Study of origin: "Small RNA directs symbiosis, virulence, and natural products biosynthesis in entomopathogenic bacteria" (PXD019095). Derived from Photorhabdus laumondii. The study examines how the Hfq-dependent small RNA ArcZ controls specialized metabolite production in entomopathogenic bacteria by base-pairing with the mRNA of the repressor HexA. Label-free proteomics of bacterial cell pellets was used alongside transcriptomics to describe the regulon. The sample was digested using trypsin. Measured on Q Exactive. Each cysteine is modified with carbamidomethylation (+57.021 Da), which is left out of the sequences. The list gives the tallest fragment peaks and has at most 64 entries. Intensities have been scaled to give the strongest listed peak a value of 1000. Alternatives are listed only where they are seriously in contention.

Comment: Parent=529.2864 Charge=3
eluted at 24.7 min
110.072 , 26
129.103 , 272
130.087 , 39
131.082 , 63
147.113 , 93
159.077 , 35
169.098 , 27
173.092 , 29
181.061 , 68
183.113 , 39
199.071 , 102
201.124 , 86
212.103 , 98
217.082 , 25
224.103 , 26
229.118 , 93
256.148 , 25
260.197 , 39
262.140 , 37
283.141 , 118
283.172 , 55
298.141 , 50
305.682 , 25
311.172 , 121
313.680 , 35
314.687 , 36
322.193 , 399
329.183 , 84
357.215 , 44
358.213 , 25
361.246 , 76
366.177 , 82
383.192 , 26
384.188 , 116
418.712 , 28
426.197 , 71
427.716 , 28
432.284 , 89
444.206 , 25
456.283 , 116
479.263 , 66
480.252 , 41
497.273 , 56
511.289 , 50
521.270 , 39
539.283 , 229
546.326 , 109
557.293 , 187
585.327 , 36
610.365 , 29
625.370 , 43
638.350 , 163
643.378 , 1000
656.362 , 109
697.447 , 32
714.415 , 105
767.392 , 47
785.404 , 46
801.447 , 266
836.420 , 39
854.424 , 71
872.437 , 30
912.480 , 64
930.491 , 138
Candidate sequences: {"EAKDLVESAPNATLK": "99%"}
Calculated mass: 1584.8359 Da
Mass error: +0.9 ppm
Share of listed intensity explained: 85%
Bonds covered: 12 of 14
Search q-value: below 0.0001
Organism: Photorhabdus laumondii
Measured neutral mass: 1584.837 Da
Explained peaks: y1-H2O (129.103), y1-NH3 (130.087), SA-CO internal (131.082), y1 (147.113), SA internal (159.077), AP internal (169.098), a2 (173.092), ES-H2O internal (199.071), DL-CO internal (201.124), PN internal (212.103), ES internal (217.082), DL internal (229.118), y2 (260.197), APN internal (283.141), b3-H2O (311.172), y6-NH3^2 (313.680), y6^2 (322.193), b3 (329.183), KDL internal (357.215), y3 (361.246), PNAT internal (384.188), b4-H2O (426.197), b8-H2O^2 (427.716), y4 (432.284), b4 (444.206), KDLV internal (456.283), PNATL internal (497.273), b5-H2O (539.283), y5 (546.326), b5 (557.293), y6-H2O (625.370), b6-H2O (638.350), y6 (643.378), b6 (656.362), y7 (714.415), b7-H2O (767.392), b7 (785.404), y8 (801.447), b8-H2O (854.424), b8 (872.437), y9-H2O (912.480), y9 (930.491)